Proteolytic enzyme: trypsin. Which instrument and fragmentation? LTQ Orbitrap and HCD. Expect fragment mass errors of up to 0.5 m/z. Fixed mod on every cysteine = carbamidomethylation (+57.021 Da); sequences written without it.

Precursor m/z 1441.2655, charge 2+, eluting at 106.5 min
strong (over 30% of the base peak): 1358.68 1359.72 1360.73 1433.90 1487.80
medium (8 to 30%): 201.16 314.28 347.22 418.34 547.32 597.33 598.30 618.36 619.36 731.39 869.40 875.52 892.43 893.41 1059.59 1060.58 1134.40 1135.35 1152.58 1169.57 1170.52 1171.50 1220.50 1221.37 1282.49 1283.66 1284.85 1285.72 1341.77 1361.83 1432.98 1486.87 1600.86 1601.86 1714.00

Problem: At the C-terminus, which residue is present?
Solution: K, lysine.

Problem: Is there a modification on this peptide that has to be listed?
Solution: No, nothing to report.

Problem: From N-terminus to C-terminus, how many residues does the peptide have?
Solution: Its length is 27 residues.

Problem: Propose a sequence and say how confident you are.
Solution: SLIETANYNYIIKPSDSGALIAEATVK
Match probability: 0.99

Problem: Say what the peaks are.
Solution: 201.16: b2 | 314.28: b3 | 347.22: y3 | 418.34: y4 | 547.32: y5 | 597.33: b6-H2O | 598.30: b6-NH3 | 618.36: y6 | 619.36: y6 isotope | 731.39: y7 | 875.52: b8-NH3 | 892.43: b8 | 1059.59: y11 | 1060.58: y11 isotope | 1134.40: y21++ | 1152.58: b10-NH3 | 1169.57: b10 | 1282.49: b11 | 1283.66: b11 isotope | 1284.85: y24++ | 1358.68: y14 | 1486.87: y15

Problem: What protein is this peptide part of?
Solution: Vitellogenin 2 (vtg2, Q1MTC4), residues 213 to 239.

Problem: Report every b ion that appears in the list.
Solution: b2, b3, b8, b10 and b11.

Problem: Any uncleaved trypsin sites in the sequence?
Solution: None present.

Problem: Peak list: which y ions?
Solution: y3, y4, y5, y6, y7, y11, y14, y15, y21 and y24.